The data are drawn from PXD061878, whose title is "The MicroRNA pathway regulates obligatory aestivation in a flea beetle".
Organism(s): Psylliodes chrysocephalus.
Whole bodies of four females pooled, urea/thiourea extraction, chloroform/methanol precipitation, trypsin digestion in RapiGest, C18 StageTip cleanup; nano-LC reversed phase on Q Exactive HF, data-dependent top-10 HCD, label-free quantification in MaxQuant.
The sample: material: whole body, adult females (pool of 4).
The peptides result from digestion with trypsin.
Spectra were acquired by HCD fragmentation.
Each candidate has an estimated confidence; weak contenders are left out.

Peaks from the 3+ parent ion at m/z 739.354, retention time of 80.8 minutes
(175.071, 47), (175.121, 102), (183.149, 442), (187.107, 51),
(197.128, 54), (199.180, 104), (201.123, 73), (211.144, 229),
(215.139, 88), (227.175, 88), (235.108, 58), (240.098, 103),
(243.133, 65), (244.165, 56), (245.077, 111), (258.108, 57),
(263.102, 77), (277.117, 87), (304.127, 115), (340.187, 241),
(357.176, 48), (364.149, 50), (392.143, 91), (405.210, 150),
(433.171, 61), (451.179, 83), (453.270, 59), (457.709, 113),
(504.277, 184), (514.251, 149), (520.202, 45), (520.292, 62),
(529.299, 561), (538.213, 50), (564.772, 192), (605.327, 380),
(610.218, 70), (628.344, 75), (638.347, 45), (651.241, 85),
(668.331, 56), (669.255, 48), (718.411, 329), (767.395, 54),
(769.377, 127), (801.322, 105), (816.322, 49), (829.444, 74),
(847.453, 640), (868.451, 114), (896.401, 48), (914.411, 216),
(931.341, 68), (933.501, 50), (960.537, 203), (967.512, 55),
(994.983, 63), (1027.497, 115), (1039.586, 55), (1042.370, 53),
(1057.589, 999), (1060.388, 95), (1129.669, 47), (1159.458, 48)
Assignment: SSFESMFDEVPIELTVTER [0.99]
Calculated mass: 2215.0355 Da; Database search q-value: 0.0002; Order taken from the database: F3-E4, T17-E18
Marked peaks:
(175.071, 47) b2, (175.121, 102) y1, (183.149, 442) int. PI-28, (187.107, 51) ?,
(197.128, 54) int. VP, (199.180, 104) ?, (201.123, 73) int. TV, (211.144, 229) int. PI,
(215.139, 88) int. LT, (227.175, 88) ?, (235.108, 58) int. SF, (240.098, 103) ?,
(243.133, 65) int. IE, (244.165, 56) ?, (245.077, 111) int. DE, (258.108, 57) ?,
(263.102, 77) int. FD, (277.117, 87) int. FE, (304.127, 115) b3-18, (340.187, 241) int. PIE,
(357.176, 48) ?, (364.149, 50) int. SFE, (392.143, 91) int. FDE, (405.210, 150) y3,
(433.171, 61) b4-18, (451.179, 83) b4, (453.270, 59) int. PIEL, (457.709, 113) ?,
(504.277, 184) y4, (514.251, 149) ?, (520.202, 45) b5-18, (520.292, 62) y9-18(2+),
(529.299, 561) y9(2+), (538.213, 50) b5, (564.772, 192) ?, (605.327, 380) y5,
(610.218, 70) ?, (628.344, 75) ?, (638.347, 45) ?, (651.241, 85) b6-18,
(668.331, 56) ?, (669.255, 48) b6, (718.411, 329) y6, (767.395, 54) ?,
(769.377, 127) ?, (801.322, 105) ?, (816.322, 49) b7, (829.444, 74) y7-18,
(847.453, 640) y7, (868.451, 114) ?, (896.401, 48) ?, (914.411, 216) ?,
(931.341, 68) b8, (933.501, 50) ?, (960.537, 203) y8, (967.512, 55) ?,
(994.983, 63) ?, (1027.497, 115) ?, (1039.586, 55) y9-18, (1042.370, 53) b9-18,
(1057.589, 999) y9, (1060.388, 95) b9, (1129.669, 47) ?, (1159.458, 48) b10